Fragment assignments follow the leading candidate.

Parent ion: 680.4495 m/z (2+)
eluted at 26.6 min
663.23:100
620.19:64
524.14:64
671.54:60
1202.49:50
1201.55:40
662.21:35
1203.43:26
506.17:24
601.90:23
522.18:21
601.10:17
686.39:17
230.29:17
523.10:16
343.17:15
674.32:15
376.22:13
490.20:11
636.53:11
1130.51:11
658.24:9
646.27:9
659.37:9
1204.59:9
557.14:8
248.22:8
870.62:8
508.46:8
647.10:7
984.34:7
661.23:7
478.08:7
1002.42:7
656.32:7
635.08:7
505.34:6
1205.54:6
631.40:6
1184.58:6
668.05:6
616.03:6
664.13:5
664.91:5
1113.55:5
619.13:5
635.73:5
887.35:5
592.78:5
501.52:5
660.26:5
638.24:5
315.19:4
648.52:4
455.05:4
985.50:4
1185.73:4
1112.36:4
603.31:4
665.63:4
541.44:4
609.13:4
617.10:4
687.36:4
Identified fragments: 376.22 (y1), 490.20 (y3), 686.39 (y5), 674.32 (b2), 870.62 (b4), 656.32 (b2-H2O), 646.27 (a2), 671.54 (p-H2O++), 687.36 (y5 13C)
Proposed sequence: [TMT6plex]-K[TMT6plex]SVPGGK[TMT6plex] (25%) or [TMT6plex]-K[TMT6plex]SVGGPK[TMT6plex] (10%)
Precursor neutral mass: 1358.884 Da

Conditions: Sample organism: Homo sapiens. The study asks why CRKL amplification drives acral melanoma and identifies CRKL interaction partners by immunoprecipitation mass spectrometry. A melanoma cell line overexpressing V5-tagged CRKL was compared with one overexpressing untagged CRKL, with anti-V5 pull-downs in replicates combined into one TMT11-plex set. Sample conditions: strain: WM3918; material: melanoma cells; genotype: CRKL overexpression; extract: anti-V5 immunoprecipitation; multiplexed groups: V5-tagged CRKL bait (6 replicates) and untagged CRKL control (5 replicates). Proteolytic enzyme: trypsin. Fragmentation: CID; instrument: Orbitrap Fusion Lumos. Fragment m/z values are accurate only to about 0.5.